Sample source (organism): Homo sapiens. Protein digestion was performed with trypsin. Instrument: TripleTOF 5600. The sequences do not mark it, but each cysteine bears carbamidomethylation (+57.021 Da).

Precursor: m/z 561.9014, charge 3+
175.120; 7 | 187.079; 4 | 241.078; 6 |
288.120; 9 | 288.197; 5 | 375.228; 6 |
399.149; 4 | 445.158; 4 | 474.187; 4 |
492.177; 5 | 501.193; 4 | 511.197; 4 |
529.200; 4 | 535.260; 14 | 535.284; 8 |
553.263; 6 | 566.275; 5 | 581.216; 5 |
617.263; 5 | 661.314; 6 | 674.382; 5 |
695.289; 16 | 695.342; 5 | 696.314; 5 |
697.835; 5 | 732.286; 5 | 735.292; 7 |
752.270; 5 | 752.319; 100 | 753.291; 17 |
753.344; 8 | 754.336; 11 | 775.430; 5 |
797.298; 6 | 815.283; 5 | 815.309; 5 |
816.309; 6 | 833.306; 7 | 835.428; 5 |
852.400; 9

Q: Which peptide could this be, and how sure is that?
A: EEGETADTVGCCSLR
Certainty: almost certain

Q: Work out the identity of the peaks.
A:
* 175.12 = y1
* 241.08 = b2-H2O
* 288.12 = a3
* 288.20 = y2
* 375.23 = y3
* 445.16 = b4
* 535.26 = y4
* 695.29 = y5
* 735.29 = y6-NH3
* 752.32 = y6
* 815.31 = b8-H2O
* 833.31 = b8

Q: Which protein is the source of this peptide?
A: DNA topoisomerase 1 (TOP1, P11387), residues 494 to 508.

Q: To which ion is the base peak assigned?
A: The ion at m/z 752.319 is y6, corresponding to the last 6 residues (GCCSLR), charge 1+.

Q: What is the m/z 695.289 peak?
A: m/z 695.289, ion y5, the last 5 residues (CCSLR), charge 1+.

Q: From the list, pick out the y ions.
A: y1, y2, y3, y4, y5 and y6.